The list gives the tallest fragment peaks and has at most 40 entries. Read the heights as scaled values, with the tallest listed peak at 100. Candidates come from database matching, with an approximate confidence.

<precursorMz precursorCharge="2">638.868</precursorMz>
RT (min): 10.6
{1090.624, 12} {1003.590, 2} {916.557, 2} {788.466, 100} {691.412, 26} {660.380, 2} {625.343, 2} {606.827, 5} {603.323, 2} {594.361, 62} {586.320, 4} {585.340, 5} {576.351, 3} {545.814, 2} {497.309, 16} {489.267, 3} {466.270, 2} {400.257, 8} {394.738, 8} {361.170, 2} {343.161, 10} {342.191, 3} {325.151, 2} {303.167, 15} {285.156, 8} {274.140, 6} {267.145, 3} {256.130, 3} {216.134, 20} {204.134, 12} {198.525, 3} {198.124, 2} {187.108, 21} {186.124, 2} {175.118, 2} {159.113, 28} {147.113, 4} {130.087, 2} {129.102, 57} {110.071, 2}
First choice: SVSSKPPPPPVGK [confident, 99%]
Formula: C58H97N15O17
Calculated monoisotopic mass: 1275.7187 Da
Cleavages seen: 10 of 12
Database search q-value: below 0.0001
Measured neutral mass: 1275.721 Da
Order not shown by the fragments: S1-V2, P10-V11
Ion assignments:
{1090.624, 12}[y11] {1003.590, 2}[y10] {916.557, 2}[y9] {788.466, 100}[y8] {691.412, 26}[y7] {660.380, 2}[?] {625.343, 2}[?] {606.827, 5}[?] {603.323, 2}[?] {594.361, 62}[y6] {586.320, 4}[b6] {585.340, 5}[internal PPPPPV] {576.351, 3}[?] {545.814, 2}[y11++] {497.309, 16}[y5] {489.267, 3}[b5] {466.270, 2}[?] {400.257, 8}[y4] {394.738, 8}[y8++] {361.170, 2}[b4] {343.161, 10}[b4-H2O] {342.191, 3}[b7++] {325.151, 2}[?] {303.167, 15}[internal SSK] {285.156, 8}[internal SSK-H2O] {274.140, 6}[b3] {267.145, 3}[?] {256.130, 3}[b3-H2O] {216.134, 20}[internal SK] {204.134, 12}[y2] {198.525, 3}[?] {198.124, 2}[internal SK-H2O] {187.108, 21}[b2] {186.124, 2}[y2-H2O] {175.118, 2}[?] {159.113, 28}[a2] {147.113, 4}[y1] {130.087, 2}[y1-NH3] {129.102, 57}[y1-H2O] {110.071, 2}[?]

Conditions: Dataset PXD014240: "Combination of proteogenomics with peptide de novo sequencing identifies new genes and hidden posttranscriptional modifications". The biological material was derived from Sordaria macrospora. Conditions of this sample: strain: R19027 (wild type); genotype: wild type; genome: PRJNA391581; material: mycelium; time: 7 days; medium: BMM liquid medium; method: trypsin digestion, pH 8. Proteins were proteolysed with trypsin.